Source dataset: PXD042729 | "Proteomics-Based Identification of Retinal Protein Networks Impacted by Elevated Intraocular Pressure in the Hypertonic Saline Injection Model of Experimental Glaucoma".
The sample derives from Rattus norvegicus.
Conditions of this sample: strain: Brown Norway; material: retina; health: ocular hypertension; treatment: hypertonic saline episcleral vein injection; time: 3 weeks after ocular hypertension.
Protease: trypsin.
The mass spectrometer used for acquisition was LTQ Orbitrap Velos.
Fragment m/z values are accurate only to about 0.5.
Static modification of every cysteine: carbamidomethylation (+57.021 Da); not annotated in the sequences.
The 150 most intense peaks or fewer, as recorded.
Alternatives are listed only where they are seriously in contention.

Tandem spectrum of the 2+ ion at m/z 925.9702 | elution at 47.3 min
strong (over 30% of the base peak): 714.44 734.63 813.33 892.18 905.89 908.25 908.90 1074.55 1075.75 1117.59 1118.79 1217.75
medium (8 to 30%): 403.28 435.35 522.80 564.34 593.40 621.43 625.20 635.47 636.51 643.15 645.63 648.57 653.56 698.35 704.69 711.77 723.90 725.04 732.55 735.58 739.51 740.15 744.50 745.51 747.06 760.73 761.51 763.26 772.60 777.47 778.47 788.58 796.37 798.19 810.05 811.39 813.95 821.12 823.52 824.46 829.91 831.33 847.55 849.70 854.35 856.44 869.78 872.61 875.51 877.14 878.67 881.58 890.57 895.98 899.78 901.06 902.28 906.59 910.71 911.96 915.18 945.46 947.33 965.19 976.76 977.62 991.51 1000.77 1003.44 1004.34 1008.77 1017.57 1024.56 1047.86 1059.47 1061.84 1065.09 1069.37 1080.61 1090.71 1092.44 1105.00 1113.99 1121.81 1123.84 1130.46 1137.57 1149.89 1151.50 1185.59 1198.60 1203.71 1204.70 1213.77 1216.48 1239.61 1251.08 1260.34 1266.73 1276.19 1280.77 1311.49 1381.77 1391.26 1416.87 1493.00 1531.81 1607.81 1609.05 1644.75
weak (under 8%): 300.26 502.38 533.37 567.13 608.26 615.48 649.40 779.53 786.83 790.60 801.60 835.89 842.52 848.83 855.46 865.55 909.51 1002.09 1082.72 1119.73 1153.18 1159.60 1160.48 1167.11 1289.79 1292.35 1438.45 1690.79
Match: AHLLAEVIENLECDPK (confidence 0.99)
Theoretical neutral mass: 1849.9244 Da
Share of listed intensity explained: 10%
Order taken from the database: H2-L4, A5-E6, E12-D14, P15-K16
Annotation: 875.51 (y7), 1117.59 (y9), 1216.48 (y10), 890.57 (y15++), 435.35 (b4), 635.47 (b6), 734.63 (b7), 847.55 (b8), 1090.71 (b10), 1203.71 (b11), 1607.81 (b14), 1185.59 (b11-H2O), 735.58 (b7 isotope), 1204.70 (b11 isotope)